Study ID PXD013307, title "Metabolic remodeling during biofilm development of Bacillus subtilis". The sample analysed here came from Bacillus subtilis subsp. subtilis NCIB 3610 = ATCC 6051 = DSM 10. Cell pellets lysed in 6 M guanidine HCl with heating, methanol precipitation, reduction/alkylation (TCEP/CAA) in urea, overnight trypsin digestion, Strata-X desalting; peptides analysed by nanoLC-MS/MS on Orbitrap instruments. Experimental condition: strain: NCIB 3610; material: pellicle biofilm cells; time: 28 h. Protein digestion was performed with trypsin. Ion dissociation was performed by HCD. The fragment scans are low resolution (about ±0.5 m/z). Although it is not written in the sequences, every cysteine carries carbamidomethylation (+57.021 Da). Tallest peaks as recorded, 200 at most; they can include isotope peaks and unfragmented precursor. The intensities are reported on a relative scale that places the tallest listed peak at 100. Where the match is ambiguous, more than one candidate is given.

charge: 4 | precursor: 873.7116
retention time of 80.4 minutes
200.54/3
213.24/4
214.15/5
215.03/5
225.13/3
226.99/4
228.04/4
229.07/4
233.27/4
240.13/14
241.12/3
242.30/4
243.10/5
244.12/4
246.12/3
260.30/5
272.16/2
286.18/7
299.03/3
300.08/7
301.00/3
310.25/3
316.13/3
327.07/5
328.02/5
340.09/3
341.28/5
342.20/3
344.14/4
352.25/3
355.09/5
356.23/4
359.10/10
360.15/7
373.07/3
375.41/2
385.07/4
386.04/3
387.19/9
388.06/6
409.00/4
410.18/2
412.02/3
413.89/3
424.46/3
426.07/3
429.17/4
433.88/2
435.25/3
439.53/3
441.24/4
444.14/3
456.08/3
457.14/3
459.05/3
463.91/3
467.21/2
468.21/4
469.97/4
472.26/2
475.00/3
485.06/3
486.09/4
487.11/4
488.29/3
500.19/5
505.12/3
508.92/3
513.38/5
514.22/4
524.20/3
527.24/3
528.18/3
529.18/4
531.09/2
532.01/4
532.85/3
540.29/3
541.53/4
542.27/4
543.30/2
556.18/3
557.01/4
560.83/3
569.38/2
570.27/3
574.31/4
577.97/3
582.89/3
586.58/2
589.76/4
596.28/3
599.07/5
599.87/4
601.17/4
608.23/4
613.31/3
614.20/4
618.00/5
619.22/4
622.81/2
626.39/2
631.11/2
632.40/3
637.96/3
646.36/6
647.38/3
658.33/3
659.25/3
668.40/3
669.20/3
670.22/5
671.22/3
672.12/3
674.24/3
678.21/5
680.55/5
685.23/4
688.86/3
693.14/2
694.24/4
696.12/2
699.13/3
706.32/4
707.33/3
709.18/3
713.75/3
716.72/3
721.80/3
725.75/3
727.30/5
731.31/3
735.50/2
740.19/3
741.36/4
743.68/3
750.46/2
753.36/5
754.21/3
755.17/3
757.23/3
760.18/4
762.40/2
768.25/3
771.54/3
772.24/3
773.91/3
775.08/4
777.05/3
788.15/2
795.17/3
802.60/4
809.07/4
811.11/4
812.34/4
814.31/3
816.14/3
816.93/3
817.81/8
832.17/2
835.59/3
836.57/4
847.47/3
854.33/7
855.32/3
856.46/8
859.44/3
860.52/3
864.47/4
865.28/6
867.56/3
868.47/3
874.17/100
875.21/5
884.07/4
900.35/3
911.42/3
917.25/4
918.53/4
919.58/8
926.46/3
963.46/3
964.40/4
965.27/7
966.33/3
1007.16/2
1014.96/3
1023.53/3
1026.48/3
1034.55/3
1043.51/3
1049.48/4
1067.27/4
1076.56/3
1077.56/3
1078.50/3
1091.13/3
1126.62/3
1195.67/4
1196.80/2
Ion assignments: 608.23 y_6, 854.33 y_8, 310.25 b_3, 670.22 b_6, 741.36 b_7, 855.32 y_8 iso1
Proposed peptide: LPVVNFAAGGVATPADAALMMQLGADGVFVGSGIFK, probability 60% / anything else, probability 40%
Observed mass: 3490.817 Da